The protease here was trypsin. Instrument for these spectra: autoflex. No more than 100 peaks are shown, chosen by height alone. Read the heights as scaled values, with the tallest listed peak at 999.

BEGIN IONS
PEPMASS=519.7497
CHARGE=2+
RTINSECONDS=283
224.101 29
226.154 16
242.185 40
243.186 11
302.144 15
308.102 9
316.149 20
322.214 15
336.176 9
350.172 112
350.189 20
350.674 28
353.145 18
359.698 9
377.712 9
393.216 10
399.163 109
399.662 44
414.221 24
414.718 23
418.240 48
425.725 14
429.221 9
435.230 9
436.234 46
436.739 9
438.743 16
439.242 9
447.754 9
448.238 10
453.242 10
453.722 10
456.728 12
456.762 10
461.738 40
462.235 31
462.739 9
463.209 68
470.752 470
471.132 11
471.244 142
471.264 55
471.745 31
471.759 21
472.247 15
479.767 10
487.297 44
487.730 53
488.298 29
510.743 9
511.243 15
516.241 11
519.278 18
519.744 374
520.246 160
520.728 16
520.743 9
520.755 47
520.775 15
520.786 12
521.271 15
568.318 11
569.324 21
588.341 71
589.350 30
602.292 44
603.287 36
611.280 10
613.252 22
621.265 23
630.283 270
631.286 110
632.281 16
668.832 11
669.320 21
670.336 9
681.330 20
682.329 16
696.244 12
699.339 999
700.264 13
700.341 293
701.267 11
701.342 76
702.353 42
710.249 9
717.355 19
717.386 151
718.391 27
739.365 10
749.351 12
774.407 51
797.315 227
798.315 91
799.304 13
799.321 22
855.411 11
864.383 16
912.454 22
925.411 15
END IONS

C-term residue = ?
It is arginine (R).

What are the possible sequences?
LKPS[+79.9663]DKDR, probability 99%

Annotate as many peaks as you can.
int KP at 226.154, b2 at 242.185, b2 M+1 at 243.186, b3-NH3 at 322.214, y6-H3PO4 2+ at 350.172, y6-H3PO4 2+ M+1 at 350.674, y6 2+ at 399.163, y6 2+ M+1 at 399.662, y7-H3PO4 2+ at 414.221, y3 at 418.240, y7 2+ at 463.209, parent-H2O 2+ at 510.743, y4-NH3 at 516.241, y5-H3PO4 at 602.292, b5 at 621.265, y6-H3PO4 at 699.339, y5 at 700.264, y6-H3PO4 M+1 at 700.341, y5 M+1 at 701.267, y6-H3PO4 M+2 at 701.342, b6 at 749.351, y6 at 797.315, y6 M+1 at 798.315, y6 M+2 at 799.321, b7 at 864.383, y7 at 925.411